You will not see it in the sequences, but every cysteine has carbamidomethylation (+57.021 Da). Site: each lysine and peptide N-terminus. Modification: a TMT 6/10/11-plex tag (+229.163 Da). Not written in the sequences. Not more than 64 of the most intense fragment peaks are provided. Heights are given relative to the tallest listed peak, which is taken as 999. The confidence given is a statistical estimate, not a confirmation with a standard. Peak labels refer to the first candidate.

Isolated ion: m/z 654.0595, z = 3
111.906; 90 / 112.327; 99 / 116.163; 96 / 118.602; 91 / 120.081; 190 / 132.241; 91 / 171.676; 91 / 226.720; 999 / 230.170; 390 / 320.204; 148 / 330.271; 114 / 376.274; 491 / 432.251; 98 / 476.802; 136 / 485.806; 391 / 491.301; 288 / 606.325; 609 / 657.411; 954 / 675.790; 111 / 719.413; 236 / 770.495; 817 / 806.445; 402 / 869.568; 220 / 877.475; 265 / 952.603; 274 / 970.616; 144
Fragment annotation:
mz,ion
230.170,cleaved tag
376.274,y1
491.301,y2
606.325,y3
657.411,b4
719.413,y4
770.495,b5
806.445,y5
869.568,b6
877.475,y6
952.603,b7-H2O
970.616,b7
Call: VISQLVTLASIDDK, near certain
Modified residues: only the fixed ones
Elemental formula: C82[13C]8H156N18[15N]2O27
Monoisotopic mass: 1959.1658 Da
Cleavages seen: 10 of 13
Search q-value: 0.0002
Measured neutral mass: 1959.157 Da
Order taken from the database: V1-Q4

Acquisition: The sample was prepared from Arabidopsis thaliana. The digest was prepared with trypsin. Spectra were acquired by HCD fragmentation; the instrument was Q Exactive.